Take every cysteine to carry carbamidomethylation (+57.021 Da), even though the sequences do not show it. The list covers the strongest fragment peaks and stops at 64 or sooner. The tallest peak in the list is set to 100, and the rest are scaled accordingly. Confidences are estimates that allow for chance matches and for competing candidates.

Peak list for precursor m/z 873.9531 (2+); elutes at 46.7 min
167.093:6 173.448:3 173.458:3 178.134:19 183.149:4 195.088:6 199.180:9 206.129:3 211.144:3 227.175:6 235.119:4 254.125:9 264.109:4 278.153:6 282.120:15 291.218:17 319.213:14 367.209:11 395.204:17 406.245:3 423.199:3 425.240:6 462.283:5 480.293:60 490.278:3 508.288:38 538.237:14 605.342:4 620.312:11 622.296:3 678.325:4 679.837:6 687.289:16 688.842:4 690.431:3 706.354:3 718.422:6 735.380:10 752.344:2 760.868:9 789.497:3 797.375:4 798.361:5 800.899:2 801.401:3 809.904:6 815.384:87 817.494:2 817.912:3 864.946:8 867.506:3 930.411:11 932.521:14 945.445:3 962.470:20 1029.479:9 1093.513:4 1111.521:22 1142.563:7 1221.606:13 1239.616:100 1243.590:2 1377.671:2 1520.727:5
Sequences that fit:
* ILSGHPLVDHREDMK: 99%
Mass error: +1.9 ppm
Cleavages seen: 10 of 14
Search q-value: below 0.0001
Organism: Fusobacterium nucleatum
Fragment ions:
  1239.616 y10
  815.384 y6
  480.293 a5
  508.288 b5
  395.204 internal LSGH
  282.120 internal SGH
  932.521 b9
  538.237 internal DHRE
  1221.606 y10-H2O
  930.411 y7
  620.312 y10++
  735.380 b13++
  199.180 a2
  760.868 y13++
  1029.479 y8
  864.946 prec-H2O++
  1142.563 y9
  167.093 internal GH-CO
  227.175 b2
  278.153 y2
  425.240 internal PLVD
  718.422 b7
  195.088 internal GH
  679.837 y11-H2O++
  798.361 y6-NH3
  1520.727 y13
  235.119 internal HP
  264.109 internal SGH-H2O
  605.342 b6
  678.325 y5
  183.149 internal PL-CO
  688.842 y11++
  797.375 y6-H2O
  490.278 b5-H2O
  211.144 internal PL
  801.401 b14++ isotope
  690.431 a7
  789.497 a8
  817.494 b8
  800.899 b14++

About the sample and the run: The sample derives from Fusobacterium nucleatum subsp. nucleatum ATCC 23726. The digest was prepared with trypsin. Tandem mass spectra were obtained on Orbitrap Fusion by means of HCD fragmentation.